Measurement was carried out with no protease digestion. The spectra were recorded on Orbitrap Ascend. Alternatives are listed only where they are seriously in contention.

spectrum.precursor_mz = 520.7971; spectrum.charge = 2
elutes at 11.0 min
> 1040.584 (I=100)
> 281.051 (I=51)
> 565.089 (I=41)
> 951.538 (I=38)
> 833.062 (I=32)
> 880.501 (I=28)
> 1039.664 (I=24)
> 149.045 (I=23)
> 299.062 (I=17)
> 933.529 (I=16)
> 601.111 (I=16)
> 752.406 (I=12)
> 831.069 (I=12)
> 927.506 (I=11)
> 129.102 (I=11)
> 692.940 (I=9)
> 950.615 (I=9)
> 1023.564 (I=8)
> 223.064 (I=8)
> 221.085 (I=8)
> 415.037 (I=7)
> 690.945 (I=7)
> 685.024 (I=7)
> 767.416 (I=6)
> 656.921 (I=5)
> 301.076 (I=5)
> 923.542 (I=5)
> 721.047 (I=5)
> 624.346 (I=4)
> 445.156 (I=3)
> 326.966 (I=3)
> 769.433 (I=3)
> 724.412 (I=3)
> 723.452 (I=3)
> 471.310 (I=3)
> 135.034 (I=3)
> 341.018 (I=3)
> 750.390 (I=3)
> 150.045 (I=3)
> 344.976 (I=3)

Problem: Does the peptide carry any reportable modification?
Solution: No modifications to list.

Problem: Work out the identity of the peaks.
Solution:
y8	927.506
b5	624.346
b6 +Q	752.406
b7 +K	880.501
b8 +A	951.538
b8-18	933.529
a6	724.412
a8	923.542
prec	1040.584

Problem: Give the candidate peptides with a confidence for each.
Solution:
* IPREQQKAA, probability 0.98

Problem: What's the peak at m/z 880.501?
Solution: The peak at m/z 880.501 is b7: the first 7 residues (IPREQQK), charge 1+.

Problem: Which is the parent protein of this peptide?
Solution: DNA-directed RNA polymerase I subunit RPA2 (POLR1B, Q9H9Y6), residues 26 to 34.

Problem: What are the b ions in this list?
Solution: b5, b6, b7 and b8.